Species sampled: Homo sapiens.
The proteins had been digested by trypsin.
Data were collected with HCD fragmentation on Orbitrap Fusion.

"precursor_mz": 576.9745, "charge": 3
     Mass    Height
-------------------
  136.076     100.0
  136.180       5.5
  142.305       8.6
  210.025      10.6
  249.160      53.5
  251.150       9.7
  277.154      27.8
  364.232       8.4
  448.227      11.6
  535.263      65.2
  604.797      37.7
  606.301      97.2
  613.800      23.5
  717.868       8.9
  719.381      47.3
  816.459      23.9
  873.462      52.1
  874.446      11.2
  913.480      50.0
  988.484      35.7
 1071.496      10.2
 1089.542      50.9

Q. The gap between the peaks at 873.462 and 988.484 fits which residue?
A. It works out to 115.022, which fits aspartate (D) (residue mass 115.027).

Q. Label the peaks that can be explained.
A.
- imm(Y), 136.076
- a2, 249.160
- int. LH, 251.150
- b2, 277.154
- int. LLH, 364.232
- y3, 448.227
- y4, 535.263
- y11-H2O 2+, 604.797
- y5, 606.301
- y11 2+, 613.800
- y13-H2O 2+, 717.868
- y6, 719.381
- y8, 873.462
- b8, 913.480
- y9, 988.484
- y10, 1089.542

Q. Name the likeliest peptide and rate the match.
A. YLLLHTDGPLASSWR
Assignment confidence: 99%

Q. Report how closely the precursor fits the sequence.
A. The theoretical value, m/z 576.9738, yields a relative error of +1.3 ppm.

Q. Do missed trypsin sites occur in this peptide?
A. The peptide contains none.

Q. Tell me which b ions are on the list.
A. b2 and b8.

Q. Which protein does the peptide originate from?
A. Sestrin-2 (SESN2, P58004), residues 98 to 112.